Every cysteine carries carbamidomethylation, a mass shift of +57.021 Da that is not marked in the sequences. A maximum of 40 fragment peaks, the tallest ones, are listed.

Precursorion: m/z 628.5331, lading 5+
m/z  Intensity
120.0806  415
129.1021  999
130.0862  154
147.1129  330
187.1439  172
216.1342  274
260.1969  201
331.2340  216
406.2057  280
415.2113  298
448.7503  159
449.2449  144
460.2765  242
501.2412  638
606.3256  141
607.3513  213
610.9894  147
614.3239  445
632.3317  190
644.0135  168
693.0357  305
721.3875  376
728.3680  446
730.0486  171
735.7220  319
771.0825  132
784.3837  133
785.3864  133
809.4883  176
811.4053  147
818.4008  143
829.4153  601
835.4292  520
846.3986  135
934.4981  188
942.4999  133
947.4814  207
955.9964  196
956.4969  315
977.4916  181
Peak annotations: y1 +K (147.1129), y2 +L (260.1969), y3 +A (331.2340), y4 +E (460.2765), y6 +NF (721.3875), y7 +N (835.4292), y8 +V (934.4981), y16 2+ (955.9964), b4 (501.2412), b5 +L (614.3239), b6 +N (728.3680), b7 +T (829.4153), b7 2+ (415.2113), b8 +I (942.4999), b16 3+ (610.9894), b17 3+ +V (644.0135), b18 3+ +F (693.0357), b19 3+ +Q (735.7220), y1-H2O (129.1021), y1-NH3 (130.0862), y7-NH3 (818.4008), y16-NH3 2+ (947.4814), b7-H2O (811.4053), b7-H2O 2+ (406.2057), b11-NH3 2+ (606.3256), internal-SK (216.1342), Imm-F (120.0806), y16 2+ isotope (956.4969)
Putative peptide: SRQELNTIASKPPRDHVFQVNNFEALK
How sure: 99%
Modified residues: none | Chemical formula: C138H220N42O42 | Calculated monoisotopic mass: 3137.6370 Da | Precursor error: -2.5 ppm | Taxon: Homo sapiens | Residues the ladder does not order: S1-E4, A9-K11, P12-H16, N22-F23

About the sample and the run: Sample from Homo sapiens. Conditions of this sample: clinical group: histologically normal; time: adult; material: natural killer cells; extract: basic reversed-phase peptide fractionation; method: basic reversed-phase fractionation, LTQ Orbitrap Elite; fraction: 01. The peptides result from digestion with trypsin. The experiment used HCD for fragmentation.